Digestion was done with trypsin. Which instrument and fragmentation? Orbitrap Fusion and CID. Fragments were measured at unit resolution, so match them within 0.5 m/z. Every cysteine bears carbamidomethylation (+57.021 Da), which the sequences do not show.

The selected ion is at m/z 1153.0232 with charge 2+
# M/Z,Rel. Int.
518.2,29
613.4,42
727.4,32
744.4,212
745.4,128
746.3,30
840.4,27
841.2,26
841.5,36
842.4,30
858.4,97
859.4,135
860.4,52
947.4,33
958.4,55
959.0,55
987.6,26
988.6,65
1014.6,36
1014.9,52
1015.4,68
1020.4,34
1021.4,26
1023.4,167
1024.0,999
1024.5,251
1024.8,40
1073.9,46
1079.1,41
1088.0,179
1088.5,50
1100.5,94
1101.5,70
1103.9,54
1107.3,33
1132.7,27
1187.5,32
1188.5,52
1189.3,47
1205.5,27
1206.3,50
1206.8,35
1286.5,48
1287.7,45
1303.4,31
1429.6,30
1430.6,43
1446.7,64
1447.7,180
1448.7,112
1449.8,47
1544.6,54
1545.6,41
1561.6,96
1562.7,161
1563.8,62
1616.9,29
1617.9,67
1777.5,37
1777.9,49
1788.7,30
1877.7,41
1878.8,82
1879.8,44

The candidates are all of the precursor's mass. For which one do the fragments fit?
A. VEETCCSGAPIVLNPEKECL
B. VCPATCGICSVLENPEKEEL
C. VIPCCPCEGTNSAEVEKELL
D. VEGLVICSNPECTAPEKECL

It is B, VCPATCGICSVLENPEKEEL.

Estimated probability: 0.99
Fragment matches: y4 at 518.2, y6-NH3 at 727.4, y6 at 744.4, y6 M+1 at 745.4, b7 at 746.3, y7-H2O at 840.4, y7 at 858.4, b8 at 859.4, b8 M+1 at 860.4, y18 2+ at 1024.0, b19 2+ at 1088.0, b10-H2O at 1088.5, y9 at 1100.5, y9 M+1 at 1101.5, b11-H2O at 1187.5, b11 at 1205.5, b13-NH3 at 1430.6, y12 at 1446.7, b13 at 1447.7, b13 M+1 at 1448.7, b14-NH3 at 1544.6, b14-NH3 M+1 at 1545.6, b14 at 1561.6, y14 at 1616.9